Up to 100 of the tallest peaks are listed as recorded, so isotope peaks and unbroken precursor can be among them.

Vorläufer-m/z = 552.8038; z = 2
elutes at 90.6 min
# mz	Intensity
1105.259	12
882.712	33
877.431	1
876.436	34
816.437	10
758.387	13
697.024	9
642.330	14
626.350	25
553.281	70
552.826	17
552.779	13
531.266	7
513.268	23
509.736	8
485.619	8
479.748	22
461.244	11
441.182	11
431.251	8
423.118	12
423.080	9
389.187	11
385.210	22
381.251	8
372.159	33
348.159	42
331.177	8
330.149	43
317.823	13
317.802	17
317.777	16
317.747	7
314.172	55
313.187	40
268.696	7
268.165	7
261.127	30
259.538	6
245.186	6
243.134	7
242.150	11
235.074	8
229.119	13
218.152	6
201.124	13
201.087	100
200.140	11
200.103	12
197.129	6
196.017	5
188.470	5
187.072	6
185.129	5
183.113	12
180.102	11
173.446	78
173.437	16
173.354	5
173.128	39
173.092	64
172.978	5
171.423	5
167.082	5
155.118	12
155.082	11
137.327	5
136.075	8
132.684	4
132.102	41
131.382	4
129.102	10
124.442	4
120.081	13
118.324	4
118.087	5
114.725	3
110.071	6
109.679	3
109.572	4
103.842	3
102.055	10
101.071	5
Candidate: AEIAQLM(ox)SLI, probability 99%
Molecular formula: C48H85N11O16S; Error: +3.1 ppm; Bonds covered: 7 of 9; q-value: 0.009; Observed mass: 1103.593 Da; Residues the ladder does not order: A1-E2, M7-S8
Ion assignments:
101.071: imm Q
102.055: imm E
132.102: y1
173.092: a2
201.087: b2
245.186: y2
313.187: int(IAQ)
314.172: b3
330.149: int(LM(ox)S-H2O)
348.159: int(LM(ox)S)
385.210: b4
389.187: int(QLM(ox))
461.244: y4-H2O
513.268: b5
626.350: b6

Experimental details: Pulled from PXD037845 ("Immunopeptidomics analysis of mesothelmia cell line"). The sample was prepared from Homo sapiens. The workflow contained no protease digestion step. Tandem mass spectra were obtained on Orbitrap Fusion.